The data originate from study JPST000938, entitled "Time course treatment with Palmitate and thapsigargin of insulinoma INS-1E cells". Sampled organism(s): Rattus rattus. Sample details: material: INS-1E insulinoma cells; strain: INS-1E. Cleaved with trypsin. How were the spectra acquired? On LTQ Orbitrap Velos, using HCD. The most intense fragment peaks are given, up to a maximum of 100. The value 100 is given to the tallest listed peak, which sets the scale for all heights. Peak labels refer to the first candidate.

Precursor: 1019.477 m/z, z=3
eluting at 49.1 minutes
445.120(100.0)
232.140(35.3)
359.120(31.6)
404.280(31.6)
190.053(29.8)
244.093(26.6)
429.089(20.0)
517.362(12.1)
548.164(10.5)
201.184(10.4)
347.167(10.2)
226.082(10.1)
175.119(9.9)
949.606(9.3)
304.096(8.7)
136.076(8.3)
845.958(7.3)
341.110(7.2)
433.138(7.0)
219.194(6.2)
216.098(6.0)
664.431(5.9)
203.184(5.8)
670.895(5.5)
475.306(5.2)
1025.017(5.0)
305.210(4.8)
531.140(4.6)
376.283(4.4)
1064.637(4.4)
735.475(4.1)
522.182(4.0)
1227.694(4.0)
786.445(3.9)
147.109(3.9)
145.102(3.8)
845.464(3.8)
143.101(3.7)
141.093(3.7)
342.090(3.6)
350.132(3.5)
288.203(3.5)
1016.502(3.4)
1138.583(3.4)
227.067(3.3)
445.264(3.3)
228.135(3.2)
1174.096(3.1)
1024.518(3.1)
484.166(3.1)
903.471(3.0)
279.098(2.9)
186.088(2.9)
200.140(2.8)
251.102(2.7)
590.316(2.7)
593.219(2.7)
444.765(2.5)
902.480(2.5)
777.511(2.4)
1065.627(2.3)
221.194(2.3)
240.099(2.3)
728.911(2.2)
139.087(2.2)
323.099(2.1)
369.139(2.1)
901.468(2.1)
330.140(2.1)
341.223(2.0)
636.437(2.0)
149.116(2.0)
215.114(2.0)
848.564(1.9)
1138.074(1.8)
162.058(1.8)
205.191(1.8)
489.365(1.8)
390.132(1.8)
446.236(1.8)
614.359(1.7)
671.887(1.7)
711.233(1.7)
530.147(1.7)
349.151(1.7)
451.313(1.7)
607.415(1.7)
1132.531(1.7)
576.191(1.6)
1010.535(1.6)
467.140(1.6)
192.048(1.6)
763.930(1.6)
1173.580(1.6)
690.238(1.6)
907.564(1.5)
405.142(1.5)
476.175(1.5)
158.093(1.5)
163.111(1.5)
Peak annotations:
imm(Y): 136.08
y1-17: 158.09
a1: 162.06
y1: 175.12
b1: 190.05
b2-64: 240.10
b2: 304.10
intact tag: 305.21
internal-NED-18: 341.11
internal-YAN: 349.15
internal-DYA: 350.13
internal-NED: 359.12
b3-64: 369.14
a3: 405.14
b3: 433.14
y5^2: 475.31
b4-64: 484.17
internal-NEDY: 522.18
b4-18: 530.15
b4-17: 531.14
b4: 548.16
y2: 607.42
y7^2: 614.36
y8^2: 670.90
b5: 711.23
y3: 735.48
y10^2: 763.93
y11^2: 845.46
y11^2 M+1: 845.96
y4: 848.56
y5: 949.61
y14^2: 1024.52
y14^2 M+1: 1025.02
y6: 1064.64
y6 M+1: 1065.63
y16^2: 1138.07
y16^2 M+1: 1138.58
y17^2: 1173.58
y17^2 M+1: 1174.10
y7: 1227.69
Suggested sequence: [Acetyl]-M[Oxidation]NEDYANINEDYADIYDTIQK[iTRAQ8plex]R
Chance of being right: 99%
Other possibilities: none in contention
Theoretical neutral mass: 3055.4024 Da
Matched intensity: 35%
Bonds covered: 17 of 21
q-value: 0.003
Source protein: Chloride intracellular channel protein (Clic5, A0ABK0LRK3)
Location: 1-22
Residues the ladder does not order: N7-I8, N9-D11, A13-D14